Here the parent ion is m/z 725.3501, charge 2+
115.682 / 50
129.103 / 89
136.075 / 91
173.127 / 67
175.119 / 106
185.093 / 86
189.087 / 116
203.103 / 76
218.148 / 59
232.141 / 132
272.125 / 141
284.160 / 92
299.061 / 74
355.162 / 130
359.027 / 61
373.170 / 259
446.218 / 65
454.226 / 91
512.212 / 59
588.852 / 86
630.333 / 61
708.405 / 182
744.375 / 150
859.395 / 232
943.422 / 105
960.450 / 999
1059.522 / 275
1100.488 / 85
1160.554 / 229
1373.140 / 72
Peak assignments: 175.119 y1 | 185.093 TT-H2O internal | 189.087 b2 | 203.103 TT internal | 232.141 y2 | 272.125 b3-H2O | 373.170 b4-H2O | 630.333 y6 | 744.375 y7 | 859.395 y8 | 943.422 y9-NH3 | 960.450 y9 | 1059.522 y10
Peptide call: TSTTVTDNNNGLGR
Posterior probability: 0.99
Competing matches: none
Modifications: none | Formula: C56H96N20O25 | Calculated monoisotopic mass: 1448.6855 Da | Intensity explained: 63% | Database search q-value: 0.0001 | Neutral mass: 1448.686 Da

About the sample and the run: The sample was obtained from Arabidopsis thaliana. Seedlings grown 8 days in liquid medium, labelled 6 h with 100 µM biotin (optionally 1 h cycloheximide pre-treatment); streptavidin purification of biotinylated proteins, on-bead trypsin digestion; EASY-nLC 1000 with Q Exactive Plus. Sample conditions: material: seedlings; time: 8 days growth, 6 h biotin labelling; medium: liquid medium; extract: streptavidin-purified biotinylated proteins, on-bead trypsin digest. The enzyme used for digestion was trypsin. Data were collected on Q Exactive Plus.